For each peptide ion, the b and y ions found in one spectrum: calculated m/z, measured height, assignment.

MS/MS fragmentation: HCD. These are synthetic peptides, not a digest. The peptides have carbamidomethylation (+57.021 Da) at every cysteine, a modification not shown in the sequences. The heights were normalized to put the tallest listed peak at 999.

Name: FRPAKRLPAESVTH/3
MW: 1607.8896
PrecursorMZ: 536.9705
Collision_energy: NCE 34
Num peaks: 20
156.077 999 y1
257.124 205 y2
304.177 156 b2
356.193 9 y3
370.682 21 y7^2+
378.735 72 b6^2+
435.277 16 b7^2+
443.225 18 y4
472.267 4 b4
519.322 14 b9^2+
572.267 6 y5
583.843 112 b10^2+
600.362 10 b5
604.841 31 y11^2+
627.359 186 b11^2+
643.305 12 y6
653.367 101 y12^2+
676.893 202 b12^2+
727.417 280 b13^2+
740.357 28 y7

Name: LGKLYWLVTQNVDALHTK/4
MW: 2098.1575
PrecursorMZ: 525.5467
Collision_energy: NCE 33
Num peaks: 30
147.113 150 y1
171.113 67 b2
248.160 216 y2
285.174 33 y5^2+
299.208 116 b3
376.200 27 y10^3+
381.221 129 b6^2+
385.219 347 y3
392.222 33 y7^2+
409.223 54 y11^3+
412.292 121 b4
437.763 94 b7^2+
449.243 45 y8^2+
498.303 180 y4
513.272 115 y9^2+
563.796 317 y10^2+
569.341 351 y5
575.355 235 b5
613.330 178 y11^2+
658.872 35 b11^2+
669.872 31 y12^2+
684.367 999 y6
761.434 723 b6
783.436 314 y7
874.519 480 b7
897.479 566 y8
973.587 89 b8
1025.537 75 y9
1126.585 96 y10
1225.654 32 y11

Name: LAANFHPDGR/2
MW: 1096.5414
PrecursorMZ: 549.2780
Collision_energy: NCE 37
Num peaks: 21
175.119 55 y1
185.128 407 b2
232.140 940 y2
256.166 88 b3
291.143 156 y5^2+
347.167 66 y3
364.677 58 y6^2+
370.208 51 b4
376.198 38 b7^2+
421.699 85 y7^2+
444.220 999 y4
457.217 140 y8^2+
492.736 151 y9^2+
517.277 43 b5
581.279 444 y5
654.336 45 b6
728.347 251 y6
842.390 202 y7
866.416 22 b8
913.427 256 y8
984.465 85 y9

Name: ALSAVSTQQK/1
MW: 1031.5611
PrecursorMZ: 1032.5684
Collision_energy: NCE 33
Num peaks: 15
147.113 38 y1
185.128 84 b2
272.160 156 b3
275.171 148 y2
343.198 327 b4
403.230 208 y3
442.266 416 b5
504.278 520 y4
529.298 105 b6
591.310 999 y5
690.378 278 y6
758.404 70 b8
761.415 171 y7
848.447 285 y8
886.463 67 b9